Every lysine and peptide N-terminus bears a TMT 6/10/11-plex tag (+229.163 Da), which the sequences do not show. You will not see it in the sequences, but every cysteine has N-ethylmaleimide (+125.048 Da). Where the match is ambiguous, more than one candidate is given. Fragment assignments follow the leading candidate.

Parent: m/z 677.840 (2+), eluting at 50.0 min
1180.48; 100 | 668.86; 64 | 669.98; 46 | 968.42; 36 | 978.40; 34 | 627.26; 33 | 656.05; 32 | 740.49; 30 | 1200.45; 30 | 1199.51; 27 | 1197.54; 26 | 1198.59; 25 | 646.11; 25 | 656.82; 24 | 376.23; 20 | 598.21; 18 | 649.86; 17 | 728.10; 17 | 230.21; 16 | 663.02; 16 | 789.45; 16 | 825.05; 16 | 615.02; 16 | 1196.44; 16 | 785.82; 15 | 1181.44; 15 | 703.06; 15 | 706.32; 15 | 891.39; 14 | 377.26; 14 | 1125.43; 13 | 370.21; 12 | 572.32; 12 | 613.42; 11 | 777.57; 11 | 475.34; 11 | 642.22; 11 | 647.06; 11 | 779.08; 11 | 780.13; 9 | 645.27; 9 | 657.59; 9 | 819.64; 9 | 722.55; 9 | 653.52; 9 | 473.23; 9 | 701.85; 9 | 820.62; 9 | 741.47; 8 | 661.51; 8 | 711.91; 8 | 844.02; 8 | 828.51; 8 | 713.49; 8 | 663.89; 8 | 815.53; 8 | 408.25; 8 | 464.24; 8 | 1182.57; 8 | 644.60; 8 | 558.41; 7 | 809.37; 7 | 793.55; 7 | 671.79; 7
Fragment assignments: 464.24 -> b2, 598.21 -> y4-NH3, 627.26 -> b3, 668.86 -> precursor-H2O^2, 740.49 -> b4, 741.47 -> b4 iso1, 891.39 -> y6, 968.42 -> b5, 978.40 -> y7, 1180.48 -> b7, 1181.44 -> b7 iso1
Best hit: FSYICPDR (confident)
Monoisotopic mass: 1353.6590 Da
Explained intensity: 33%
Bonds covered: 6 of 7
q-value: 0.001
Order taken from the database: P6-D7

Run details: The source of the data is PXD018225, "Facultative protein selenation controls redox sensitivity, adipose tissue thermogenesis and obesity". In terms of species, the sample is from Mus musculus. Digestion was done with trypsin. Acquired on LTQ Orbitrap Velos with CID. Fragment tolerance: 0.5 m/z.